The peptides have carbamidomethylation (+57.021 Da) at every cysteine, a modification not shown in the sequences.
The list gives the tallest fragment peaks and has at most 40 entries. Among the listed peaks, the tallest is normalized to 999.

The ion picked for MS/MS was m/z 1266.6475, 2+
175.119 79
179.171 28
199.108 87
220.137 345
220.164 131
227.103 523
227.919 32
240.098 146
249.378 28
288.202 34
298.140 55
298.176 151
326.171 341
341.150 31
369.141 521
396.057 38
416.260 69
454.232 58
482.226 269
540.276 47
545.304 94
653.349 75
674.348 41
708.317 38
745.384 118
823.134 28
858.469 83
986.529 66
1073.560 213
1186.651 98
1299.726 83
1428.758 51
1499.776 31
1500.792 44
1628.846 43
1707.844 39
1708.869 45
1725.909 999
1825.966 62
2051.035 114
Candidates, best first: {"(-17.03)-QQELPEVPEAELLSQLAEEQLR": "99%"}
PTMs: cyclisation to pyroglutamate on the N-terminus
Explained intensity: 79%
From protein: Rhoptry kinase family protein ROP11 (Incomplete catalytic triad) (BN1205_068600, B9Q8A9)
Species: Toxoplasma gondii
Order not shown by the fragments: Q1-Q2, P5-E6, E9-A10
Peak annotations:
y1: 175.119
int PE-CO: 199.108
int PE: 227.103
b2: 240.098
y2: 288.202
int PEA: 298.140
int PEV: 326.171
a3: 341.150
b3: 369.141
y3: 416.260
a4: 454.232
b4: 482.226
y4: 545.304
int PEAELL: 653.349
y5: 674.348
b6: 708.317
y6: 745.384
y7: 858.469
y8: 986.529
y9: 1073.560
y10: 1186.651
y11: 1299.726
y12: 1428.758
y14: 1628.846
y15-NH3: 1708.869
y15: 1725.909

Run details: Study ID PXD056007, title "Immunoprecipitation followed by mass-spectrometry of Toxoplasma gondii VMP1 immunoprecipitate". Sample from Toxoplasma gondii RH. Sample details: strain: RH TIR1; material: tachyzoites grown in human foreskin fibroblasts; genotype: parental (RHTIR1); treatment: no auxin (IAA); time: 48 h post-infection; extract: anti-HA immunoprecipitate. For digestion, trypsin was used. Instrument: Q Exactive HF; fragmentation: HCD.